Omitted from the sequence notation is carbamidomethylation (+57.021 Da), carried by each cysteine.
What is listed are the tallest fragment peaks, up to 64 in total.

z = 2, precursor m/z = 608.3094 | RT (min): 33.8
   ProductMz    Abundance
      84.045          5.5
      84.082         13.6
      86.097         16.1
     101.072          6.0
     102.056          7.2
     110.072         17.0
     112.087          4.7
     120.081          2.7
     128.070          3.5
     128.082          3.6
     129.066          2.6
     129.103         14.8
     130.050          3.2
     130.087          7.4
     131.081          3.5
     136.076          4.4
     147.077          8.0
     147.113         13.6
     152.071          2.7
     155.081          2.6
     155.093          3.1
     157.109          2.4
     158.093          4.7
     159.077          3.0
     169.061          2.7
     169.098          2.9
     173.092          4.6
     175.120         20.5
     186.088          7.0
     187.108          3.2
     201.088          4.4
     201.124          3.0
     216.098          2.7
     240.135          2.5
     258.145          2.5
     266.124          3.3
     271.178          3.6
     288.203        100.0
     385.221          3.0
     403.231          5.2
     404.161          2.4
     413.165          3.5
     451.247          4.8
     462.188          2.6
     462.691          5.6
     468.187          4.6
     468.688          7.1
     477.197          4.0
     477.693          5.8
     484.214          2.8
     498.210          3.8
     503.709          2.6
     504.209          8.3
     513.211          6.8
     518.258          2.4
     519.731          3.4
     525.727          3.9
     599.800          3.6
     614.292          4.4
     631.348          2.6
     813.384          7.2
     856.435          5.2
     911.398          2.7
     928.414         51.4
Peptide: ANENRLDDIR, probability 99%
Modified residues: none | Formula: C48H82N18O19 | Mass error: +3.2 ppm | Matched intensity: 53% | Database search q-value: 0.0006 | Species: Caenorhabditis elegans | Precursor neutral mass: 1214.604 Da
Labelled peaks: 175.120 = y1 +R, 288.203 = y2 +I, 403.231 = y3 +D, 518.258 = y4 +D, 631.348 = y5 +L, 451.247 = y7²⁺ +NR, 186.088 = b2 +AN, 813.384 = b7, 928.414 = b8 +D, 157.109 = y1-H2O, 271.178 = y2-NH3, 385.221 = y3-H2O, 169.061 = b2-NH3, 158.093 = a2, 599.800 = prec-NH3²⁺, 84.045 = imm E-H2O, 86.097 = imm L/I, 102.056 = imm E, 112.087 = imm R-NH3

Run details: The study's record names Caenorhabditis elegans and Homo sapiens. Enzyme: trypsin. Instrument used: Q Exactive HF. Fragmentation used: HCD.